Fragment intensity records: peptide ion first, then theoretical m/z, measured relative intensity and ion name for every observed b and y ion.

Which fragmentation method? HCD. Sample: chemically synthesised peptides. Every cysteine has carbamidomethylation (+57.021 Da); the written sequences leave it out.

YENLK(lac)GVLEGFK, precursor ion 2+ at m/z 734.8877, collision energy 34
147.113: 481 (y1+); 293.113: 624 (b2+); 294.181: 115 (y2+); 351.203: 420 (y3+); 389.193: 54 (b6++)
407.156: 439 (b3+); 480.245: 294 (y4+); 520.240: 109 (b4+); 531.813: 29 (y9++); 593.329: 368 (y5+)
692.398: 107 (y6+); 749.419: 1000 (y7+); 949.535: 623 (y8+); 1062.619: 159 (y9+); 1176.662: 280 (y10+)

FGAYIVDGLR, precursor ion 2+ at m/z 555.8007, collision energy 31
175.119: 605 (y1+); 205.097: 1000 (b2+); 276.134: 937 (b3+); 288.203: 76 (y2+); 345.224: 668 (y3+)
439.198: 186 (b4+); 460.251: 284 (y4+); 552.282: 80 (b5+); 559.320: 861 (y5+); 672.404: 646 (y6+)
766.377: 6 (b7+); 835.467: 627 (y7+); 906.504: 161 (y8+); 936.483: 28 (b9+); 963.526: 301 (y9+)

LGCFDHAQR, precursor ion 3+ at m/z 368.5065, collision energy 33
171.113: 45 (b2+); 175.119: 395 (y1+); 256.140: 322 (y4++); 303.178: 162 (y2+); 313.654: 103 (y5++)
374.215: 665 (y3+); 387.188: 106 (y6++); 467.203: 110 (y7++); 495.714: 130 (y8++); 511.274: 1000 (y4+)
626.300: 503 (y5+); 773.369: 469 (y6+)

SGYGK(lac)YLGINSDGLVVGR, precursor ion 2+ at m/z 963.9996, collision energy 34
175.119: 279 (y1+); 232.140: 182 (y2+); 308.124: 88 (b3+); 331.209: 143 (y3+); 365.146: 64 (b4+)
430.277: 116 (y4+); 543.361: 17 (y5+); 565.262: 121 (b5+); 600.383: 532 (y6+); 715.410: 39 (y7+)
728.325: 54 (b6+); 802.442: 120 (y8+); 876.944: 26 (b17++); 916.485: 376 (y9+); 1029.569: 168 (y10+)
1086.590: 1000 (y11+); 1199.674: 538 (y12+); 1362.738: 482 (y13+); 1562.854: 27 (y14+); 1619.875: 42 (y15+)

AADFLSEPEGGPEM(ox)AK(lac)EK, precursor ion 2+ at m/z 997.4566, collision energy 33
143.081: 99 (b2+); 147.113: 54 (y1+); 258.108: 564 (b3+); 405.177: 158 (b4+); 476.271: 103 (y3+)
518.261: 124 (b5+); 547.309: 118 (y4+); 630.792: 122 (y11++); 694.344: 61 (y5+); 920.439: 206 (y7+)
977.461: 130 (y8+); 1034.482: 188 (y9+); 1260.578: 1000 (y11+); 1389.620: 127 (y12+); 1476.652: 168 (y13+)
1589.736: 67 (y14+)

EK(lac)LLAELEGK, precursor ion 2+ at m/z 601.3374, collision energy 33
147.113: 75 (y1+); 204.134: 359 (y2+); 288.155: 27 (y5++); 330.166: 457 (b2+); 333.177: 265 (y3+)
436.758: 9 (y8++); 443.250: 198 (b3+); 446.261: 346 (y4+); 536.816: 27 (y9++); 556.334: 9 (b4+)
575.304: 315 (y5+); 646.341: 1000 (y6+); 756.414: 20 (b6+); 759.425: 943 (y7+); 872.509: 997 (y8+)
1072.625: 25 (y9+)

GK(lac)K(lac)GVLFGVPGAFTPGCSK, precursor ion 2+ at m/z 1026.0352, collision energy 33
147.113: 238 (y1+); 234.145: 147 (y2+); 258.145: 1000 (b2+); 451.197: 156 (y4+); 458.261: 844 (b3+)
515.282: 501 (b4+); 614.351: 571 (b5+); 628.356: 117 (b12++); 727.435: 220 (b6+); 752.414: 148 (b14++)
800.940: 112 (b15++); 1030.593: 137 (b9+); 1177.567: 138 (y12+)